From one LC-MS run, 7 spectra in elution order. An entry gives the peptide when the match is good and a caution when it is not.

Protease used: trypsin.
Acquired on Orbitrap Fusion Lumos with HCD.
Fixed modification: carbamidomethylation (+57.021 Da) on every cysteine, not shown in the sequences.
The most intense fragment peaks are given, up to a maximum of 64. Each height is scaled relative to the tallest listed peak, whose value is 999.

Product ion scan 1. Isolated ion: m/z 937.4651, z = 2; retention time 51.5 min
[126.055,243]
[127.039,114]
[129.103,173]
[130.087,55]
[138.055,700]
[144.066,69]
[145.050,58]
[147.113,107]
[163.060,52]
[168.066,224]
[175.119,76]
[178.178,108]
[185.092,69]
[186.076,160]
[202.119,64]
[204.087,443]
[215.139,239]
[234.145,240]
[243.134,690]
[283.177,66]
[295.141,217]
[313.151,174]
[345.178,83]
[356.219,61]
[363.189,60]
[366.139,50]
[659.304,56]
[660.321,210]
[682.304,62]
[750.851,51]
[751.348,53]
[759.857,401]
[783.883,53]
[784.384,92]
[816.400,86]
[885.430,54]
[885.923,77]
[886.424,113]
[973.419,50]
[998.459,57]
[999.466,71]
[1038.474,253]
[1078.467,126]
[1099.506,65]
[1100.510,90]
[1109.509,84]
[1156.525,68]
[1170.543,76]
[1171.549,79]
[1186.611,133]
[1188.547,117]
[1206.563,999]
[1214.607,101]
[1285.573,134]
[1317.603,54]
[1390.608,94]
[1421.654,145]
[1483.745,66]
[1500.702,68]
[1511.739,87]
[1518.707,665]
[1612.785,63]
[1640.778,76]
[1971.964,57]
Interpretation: LEIPSQPAPSTAPAEESK with a sodium ion in place of a proton (+21.982 Da) (unlocalised), 90%
Ion assignments: y_1 = 147.113, y_2 = 234.145, y_3 = 363.189, y_6 = 682.304, y_10 = 1038.474, y_11 = 1109.509, y_12 = 1206.563, y_14 = 1421.654, y_15 = 1518.707, y_15++ = 759.857, y_16++ = 816.400, b_2 = 243.134, b_3 = 356.219, b_15 = 1511.739, b_16 = 1640.778, y_1-H2O = 129.103, y_1-NH3 = 130.087, y_3-H2O = 345.178, y_12-H2O = 1188.547, y_13-NH3 = 1317.603, y_13-NH3++ = 659.304, y_15-H2O = 1500.702, y_15-H2O++ = 750.851, y_15-NH3++ = 751.348, a_2 = 215.139, a_15 = 1483.745, a_16 = 1612.785, PS internal = 185.092, PSQ-H2O internal = 295.141, PSQ internal = 313.151

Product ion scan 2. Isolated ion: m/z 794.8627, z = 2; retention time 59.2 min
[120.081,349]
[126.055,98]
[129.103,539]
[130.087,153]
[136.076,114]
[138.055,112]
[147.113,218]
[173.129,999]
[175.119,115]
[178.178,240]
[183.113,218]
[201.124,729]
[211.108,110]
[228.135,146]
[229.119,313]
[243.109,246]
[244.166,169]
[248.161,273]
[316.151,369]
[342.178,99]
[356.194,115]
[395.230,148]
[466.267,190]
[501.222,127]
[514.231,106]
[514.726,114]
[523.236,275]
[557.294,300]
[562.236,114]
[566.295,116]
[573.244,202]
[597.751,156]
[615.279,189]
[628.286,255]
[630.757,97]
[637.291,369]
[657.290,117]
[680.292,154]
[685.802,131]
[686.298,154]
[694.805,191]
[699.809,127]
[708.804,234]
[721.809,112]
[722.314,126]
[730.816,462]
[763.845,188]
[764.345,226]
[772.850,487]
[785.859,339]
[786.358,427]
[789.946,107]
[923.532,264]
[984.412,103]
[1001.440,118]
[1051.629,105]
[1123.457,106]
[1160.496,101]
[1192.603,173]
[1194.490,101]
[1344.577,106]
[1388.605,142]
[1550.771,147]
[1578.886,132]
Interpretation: TVDLDNEQAVAFTK + a calcium ion in place of two protons (+37.947 Da) (site open), 90%
Ion assignments: y_1 = 147.113, y_2 = 248.161, y_3 = 395.230, y_4 = 466.267, y_9++ = 523.236, y_10 = 1160.496, y_11++ = 637.291, y_12 = 1388.605, y_12++ = 694.805, b_2 = 201.124, b_3 = 316.151, b_10 = 1123.457, b_11 = 1194.490, y_1-H2O = 129.103, y_1-NH3 = 130.087, y_9-H2O++ = 514.231, y_9-NH3++ = 514.726, y_11-H2O++ = 628.286, y_12-H2O++ = 685.802, y_12-NH3++ = 686.298, b_2-H2O = 183.113, a_2 = 173.129, precursor-H2O++ = 785.859, precursor-NH3++ = 786.358, DL internal = 229.119, imm F = 120.081

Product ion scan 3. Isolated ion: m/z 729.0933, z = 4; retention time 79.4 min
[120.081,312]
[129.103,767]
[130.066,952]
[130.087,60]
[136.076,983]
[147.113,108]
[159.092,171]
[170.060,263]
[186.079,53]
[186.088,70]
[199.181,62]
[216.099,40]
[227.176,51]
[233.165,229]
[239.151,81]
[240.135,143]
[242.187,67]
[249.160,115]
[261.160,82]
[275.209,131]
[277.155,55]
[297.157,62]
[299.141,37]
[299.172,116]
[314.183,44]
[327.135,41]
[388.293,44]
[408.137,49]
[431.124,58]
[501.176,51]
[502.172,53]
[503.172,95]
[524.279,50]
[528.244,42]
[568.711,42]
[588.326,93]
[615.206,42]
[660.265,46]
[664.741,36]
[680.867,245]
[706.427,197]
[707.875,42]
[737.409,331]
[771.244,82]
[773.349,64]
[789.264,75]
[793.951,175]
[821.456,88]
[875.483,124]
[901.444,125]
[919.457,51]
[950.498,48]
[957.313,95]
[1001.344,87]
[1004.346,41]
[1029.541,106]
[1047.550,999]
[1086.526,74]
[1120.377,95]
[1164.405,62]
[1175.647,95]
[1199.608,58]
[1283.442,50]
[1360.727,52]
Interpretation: FLNTNGDWYYILGQKPEDGGGFLKK, carrying an iron(III) ion in place of three protons (+52.911 Da) at an undetermined site, 90%
Ion assignments: y_1 = 147.113, y_2 = 275.209, y_3 = 388.293, y_7 = 706.427, y_8 = 821.456, y_9 = 950.498, y_10 = 1047.550, y_10++ = 524.279, y_11 = 1175.647, y_11++ = 588.326, y_13 = 1360.727, y_13++ = 680.867, y_14++ = 737.409, y_15++ = 793.951, y_16++ = 875.483, b_2 = 261.160, b_8 = 1001.344, b_9 = 1164.405, y_1-H2O = 129.103, y_1-NH3 = 130.087, y_10-H2O = 1029.541, a_2 = 233.165, GQ internal = 186.088, IL-CO internal = 199.181, NT internal = 216.099, IL internal = 227.176, LK internal = 242.187, YI-CO internal = 249.160, YI internal = 277.155, YY-CO internal = 299.141, LGQ internal = 299.172, GQK internal = 314.183, YY internal = 327.135, imm F = 120.081, imm Y = 136.076, imm W = 159.092

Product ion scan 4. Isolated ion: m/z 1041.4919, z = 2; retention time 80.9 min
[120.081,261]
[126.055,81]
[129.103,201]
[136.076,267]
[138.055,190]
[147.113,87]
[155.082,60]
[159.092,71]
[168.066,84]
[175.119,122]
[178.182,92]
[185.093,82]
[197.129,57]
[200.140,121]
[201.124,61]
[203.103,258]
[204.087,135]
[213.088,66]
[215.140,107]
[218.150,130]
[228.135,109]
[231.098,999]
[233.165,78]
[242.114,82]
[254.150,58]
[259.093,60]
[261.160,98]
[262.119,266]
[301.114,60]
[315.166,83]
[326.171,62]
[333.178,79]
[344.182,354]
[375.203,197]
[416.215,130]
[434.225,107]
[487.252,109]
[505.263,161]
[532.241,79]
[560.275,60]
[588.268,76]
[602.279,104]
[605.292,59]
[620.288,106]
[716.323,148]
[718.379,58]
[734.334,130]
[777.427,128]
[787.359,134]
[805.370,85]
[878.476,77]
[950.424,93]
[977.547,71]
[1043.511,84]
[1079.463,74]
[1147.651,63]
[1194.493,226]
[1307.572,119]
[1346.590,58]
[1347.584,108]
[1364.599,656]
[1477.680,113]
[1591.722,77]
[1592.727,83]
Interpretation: unassigned

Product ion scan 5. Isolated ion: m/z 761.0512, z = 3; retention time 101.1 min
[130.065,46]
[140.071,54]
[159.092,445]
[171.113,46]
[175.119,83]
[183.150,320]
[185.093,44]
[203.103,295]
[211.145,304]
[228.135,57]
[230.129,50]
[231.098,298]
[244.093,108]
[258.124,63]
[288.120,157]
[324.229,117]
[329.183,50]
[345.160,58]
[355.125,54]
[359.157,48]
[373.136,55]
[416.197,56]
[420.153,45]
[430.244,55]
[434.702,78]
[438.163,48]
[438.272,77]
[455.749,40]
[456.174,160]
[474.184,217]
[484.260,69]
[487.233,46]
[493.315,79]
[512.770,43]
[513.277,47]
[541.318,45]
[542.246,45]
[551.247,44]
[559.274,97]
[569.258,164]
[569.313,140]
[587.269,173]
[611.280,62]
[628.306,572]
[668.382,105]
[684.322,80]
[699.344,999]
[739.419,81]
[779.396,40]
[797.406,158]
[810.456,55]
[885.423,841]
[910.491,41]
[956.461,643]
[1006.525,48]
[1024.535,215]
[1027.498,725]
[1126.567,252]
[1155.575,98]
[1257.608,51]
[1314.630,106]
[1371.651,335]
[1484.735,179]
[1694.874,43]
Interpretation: TEGADIPIIGGMVAAWADT[Dehydrated]PSAR, 65% / TEGADIPIIGGMVAAWAD[Dehydrated]TPSAR, 20%
The site of the modification is ambiguous.
Ion assignments (best match): y_1 = 175.119, y_4 = 430.244, y_5 = 513.277, y_6 = 628.306, y_7 = 699.344, y_8 = 885.423, y_9 = 956.461, y_10 = 1027.498, y_11 = 1126.567, y_12 = 1257.608, y_13 = 1314.630, y_14 = 1371.651, y_15 = 1484.735, y_17 = 1694.874, b_2 = 231.098, b_3 = 288.120, b_4 = 359.157, b_5 = 474.184, b_6 = 587.269, b_7 = 684.322, b_8 = 797.406, b_9 = 910.491, b_11 = 1024.535, b_12 = 1155.575, y_6-NH3 = 611.280, y_8-NH3++ = 434.702, b_5-H2O = 456.174, b_6-H2O = 569.258, b_8-H2O = 779.396, b_11-H2O = 1006.525, a_2 = 203.103, a_6 = 559.274, IG internal = 171.113, IP-CO internal = 183.150, PS internal = 185.093, IP internal = 211.145, IGG internal = 228.135, AW-CO internal = 230.129, GAD internal = 244.093, AW internal = 258.124, IPI internal = 324.229, GGMV internal = 345.160, EGAD internal = 373.136, PIIGG internal = 438.272, PIIGGM internal = 569.313, imm W = 159.092

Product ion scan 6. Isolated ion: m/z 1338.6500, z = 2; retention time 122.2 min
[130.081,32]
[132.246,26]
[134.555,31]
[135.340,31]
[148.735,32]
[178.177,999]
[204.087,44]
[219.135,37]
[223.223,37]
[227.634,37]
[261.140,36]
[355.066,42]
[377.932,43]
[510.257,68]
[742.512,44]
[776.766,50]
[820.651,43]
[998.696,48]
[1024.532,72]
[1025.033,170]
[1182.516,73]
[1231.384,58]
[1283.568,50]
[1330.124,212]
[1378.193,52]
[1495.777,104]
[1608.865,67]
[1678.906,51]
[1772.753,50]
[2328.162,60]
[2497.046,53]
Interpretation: AYYDDPN[Deamidated]GTALTQAEVTELIEYAK, 35% / AYYDDPNGTALTQAEVTELIEYAK picked at isotope +1, 10%
A deamidated peptide is hard to tell from a heavier isotope of the unmodified one.
Ion assignments (best match): y_4 = 510.257, y_15 = 1678.906, y_19++ = 1025.033, b_11 = 1182.516, b_12 = 1283.568, precursor-NH3++ = 1330.124

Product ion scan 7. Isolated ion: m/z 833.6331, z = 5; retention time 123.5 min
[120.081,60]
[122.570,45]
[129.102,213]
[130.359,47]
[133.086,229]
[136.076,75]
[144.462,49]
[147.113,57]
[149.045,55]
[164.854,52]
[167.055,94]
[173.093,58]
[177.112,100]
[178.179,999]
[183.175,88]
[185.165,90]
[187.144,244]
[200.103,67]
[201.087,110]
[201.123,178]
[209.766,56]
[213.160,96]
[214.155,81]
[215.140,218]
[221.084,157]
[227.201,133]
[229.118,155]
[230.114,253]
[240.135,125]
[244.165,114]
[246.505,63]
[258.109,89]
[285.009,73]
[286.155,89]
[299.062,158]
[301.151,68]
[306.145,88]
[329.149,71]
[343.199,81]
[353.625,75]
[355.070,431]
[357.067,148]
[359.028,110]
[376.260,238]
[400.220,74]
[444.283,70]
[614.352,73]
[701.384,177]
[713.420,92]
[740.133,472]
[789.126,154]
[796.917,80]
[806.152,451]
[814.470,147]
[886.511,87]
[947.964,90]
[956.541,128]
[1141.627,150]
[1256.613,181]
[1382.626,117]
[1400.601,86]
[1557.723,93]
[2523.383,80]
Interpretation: TLVNSVVAQEAVTQIVEVGTMVTHVGDEN[Deamidated]GQAAIAEEKPK picked at isotope +1, 80%
Ion assignments: y_1 = 147.113, y_2 = 244.165, y_6 = 701.384, y_7 = 814.470, y_9 = 956.541, y_11 = 1141.627, y_18++ = 947.964, b_2 = 215.140, b_6 = 614.352, b_7 = 713.420, y_1-H2O = 129.102, a_2 = 187.144